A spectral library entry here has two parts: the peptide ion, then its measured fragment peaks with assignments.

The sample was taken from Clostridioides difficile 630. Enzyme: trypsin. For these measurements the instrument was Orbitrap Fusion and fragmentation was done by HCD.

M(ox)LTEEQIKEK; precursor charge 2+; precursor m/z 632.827
<pre>
    147.113 ... 16 y1
    159.999 ... 6
    169.134 ... 22
    171.810 ... 7
    173.432 ... 100
    173.451 ... 37
    197.130 ... 9 b2-CH4SO
    199.182 ... 9
    213.619 ... 7
    227.175 ... 8
    233.132 ... 69 a2
    240.136 ... 11
    258.144 ... 18 y2-H2O
    261.128 ... 25 b2
    276.158 ... 11 y2
    362.178 ... 12 b3
    387.152 ... 9 EEQ internal
    404.253 ... 25 y3
    517.339 ... 11 y4
    564.304 ... 9
    564.813 ... 10
    600.830 ... 11 prec-CH4SO 2+
    774.441 ... 18 y6
    858.434 ... 12
    903.483 ... 22 y7
    1004.524 ... 52 y8
    1127.590 ... 12
</pre>
Estimated probability: 0.99

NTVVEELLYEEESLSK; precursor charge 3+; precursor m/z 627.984
<pre>
    147.112 ... 12 y1
    149.445 ... 21
    149.462 ... 45
    149.473 ... 43
    149.490 ... 13
    173.430 ... 100
    173.450 ... 49
    173.460 ... 16
    176.630 ... 11
    188.103 ... 16 a2
    216.098 ... 23 b2
    229.117 ... 15 VE internal
    234.143 ... 27 y2
    241.080 ... 15 EE-H2O internal
    250.278 ... 11
    250.984 ... 12
    259.093 ... 23 EE internal
    265.117 ... 13 YE-CO internal
    284.010 ... 13
    293.113 ... 14 YE internal
    297.157 ... 21 b3-H2O
    302.910 ... 15
    315.165 ... 21 b3
    355.066 ... 34
    414.230 ... 15 b4
    434.260 ... 28 y4
    456.478 ... 13
    518.518 ... 16
    529.297 ... 23
    563.304 ... 20 y5
    655.299 ... 17 b6-NH3
    672.316 ... 23 b6
    692.340 ... 53 y6
    803.383 ... 19 y7-H2O
    821.390 ... 51 y7
    984.445 ... 47 y8
</pre>
Estimated probability: 0.99

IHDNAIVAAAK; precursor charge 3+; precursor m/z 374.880
<pre>
    147.113 ... 50 y1
    158.092 ... 6
    165.102 ... 7
    166.061 ... 11
    171.113 ... 25 VA internal
    173.438 ... 100
    175.119 ... 23
    192.123 ... 7
    197.129 ... 7
    200.139 ... 8 y2-H2O
    209.091 ... 8
    218.150 ... 39 y2
    226.118 ... 14
    234.123 ... 20
    242.150 ... 27 VAA internal
    243.149 ... 8
    246.145 ... 7
    251.151 ... 32 b2
    253.094 ... 17 HD internal
    261.155 ... 9
    267.110 ... 10
    270.183 ... 8
    289.188 ... 23 y3
    300.012 ... 7
    301.115 ... 8 DNA internal
    349.122 ... 8
    356.070 ... 7
    360.225 ... 45 y4
    363.198 ... 8
    366.176 ... 21 b3
    367.134 ... 11 HDN internal
    368.143 ... 6
    395.130 ... 9
    438.172 ... 28 HDNA internal
    459.292 ... 30 y5
    466.166 ... 8
    480.220 ... 24 b4
    523.262 ... 24 a5
    527.261 ... 7
    551.257 ... 40 b5
</pre>
Estimated probability: 0.99

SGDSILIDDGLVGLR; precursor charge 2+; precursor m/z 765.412
<pre>
    145.061 ... 12 b2
    173.429 ... 90
    173.448 ... 100
    260.087 ... 17 b3
    303.922 ... 12
    308.579 ... 12
    329.108 ... 37 b4-H2O
    347.122 ... 16 b4
    402.263 ... 13
    414.194 ... 19
    442.192 ... 17 b5-H2O
    614.398 ... 42 y6
    729.429 ... 36 y7
    844.453 ... 40 y8
    957.537 ... 55 y9
    1070.615 ... 51 y10
    1330.321 ... 13
</pre>
Estimated probability: 0.99

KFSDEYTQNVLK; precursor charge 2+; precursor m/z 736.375
<pre>
    144.833 ... 4
    147.112 ... 28 y1
    157.134 ... 6
    170.099 ... 5
    173.426 ... 20
    173.444 ... 100
    185.129 ... 7
    226.080 ... 5
    231.148 ... 10
    249.596 ... 5
    260.196 ... 28 y2
    265.644 ... 6
    269.711 ... 5
    314.171 ... 16
    344.156 ... 11 TQN internal
    413.641 ... 6
    427.256 ... 7
    473.306 ... 7 y4
    478.231 ... 7 b4
    607.272 ... 11 b5
    770.333 ... 14 b6
    865.480 ... 12 y7
    871.381 ... 9 b7
    999.450 ... 12 b8
    1097.454 ... 8
    1109.544 ... 13 y9
    1113.485 ... 18 b9
    1196.583 ... 25 y10
    1212.529 ... 11
    1343.661 ... 15 y11
</pre>
Estimated probability: 0.99